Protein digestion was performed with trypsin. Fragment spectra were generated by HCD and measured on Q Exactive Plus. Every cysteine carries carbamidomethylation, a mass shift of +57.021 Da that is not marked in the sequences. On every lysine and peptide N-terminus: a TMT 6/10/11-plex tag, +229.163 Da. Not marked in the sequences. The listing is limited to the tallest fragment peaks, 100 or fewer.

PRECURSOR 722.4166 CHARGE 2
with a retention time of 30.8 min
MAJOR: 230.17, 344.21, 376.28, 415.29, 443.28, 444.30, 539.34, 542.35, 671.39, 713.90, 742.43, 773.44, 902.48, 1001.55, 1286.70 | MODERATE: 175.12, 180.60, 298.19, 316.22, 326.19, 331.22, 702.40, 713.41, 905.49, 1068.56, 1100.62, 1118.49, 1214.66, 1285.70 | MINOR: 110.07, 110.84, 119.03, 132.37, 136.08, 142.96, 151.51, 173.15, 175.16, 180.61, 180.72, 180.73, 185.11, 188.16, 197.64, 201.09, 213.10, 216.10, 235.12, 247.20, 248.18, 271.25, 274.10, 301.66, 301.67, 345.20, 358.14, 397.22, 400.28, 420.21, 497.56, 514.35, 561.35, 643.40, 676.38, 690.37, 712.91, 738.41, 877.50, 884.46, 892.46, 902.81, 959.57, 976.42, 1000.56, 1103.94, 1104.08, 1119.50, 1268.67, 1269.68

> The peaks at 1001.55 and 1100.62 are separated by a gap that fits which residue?
Difference 99.07, in line with valine (V) (residue mass 99.07).

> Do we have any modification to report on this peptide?
No, there is none to report.

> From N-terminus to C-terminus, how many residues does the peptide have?
Residues: 8.

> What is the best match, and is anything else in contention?
  NVVEAYYK, near certain

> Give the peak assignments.
- 136.08: imm(Y)
- 201.09: int(EA)
- 230.17: whole tag
- 316.22: a1
- 344.21: b1
- 376.28: y1
- 415.29: a2
- 443.28: b2
- 514.35: a3
- 539.34: y2
- 542.35: b3
- 643.40: a4
- 671.39: b4
- 702.40: y3
- 713.41: precursor-H2O(2+)
- 713.90: precursor-NH3(2+)
- 742.43: b5
- 773.44: y4
- 877.50: a6
- 884.46: y5-H2O
- 902.48: y5
- 905.49: b6
- 1001.55: y6
- 1068.56: b7
- 1100.62: y7

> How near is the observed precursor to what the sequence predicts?
We calculate m/z 722.4160, so the error is +0.8 ppm.

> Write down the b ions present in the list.
b1, b2, b3, b4, b5, b6 and b7.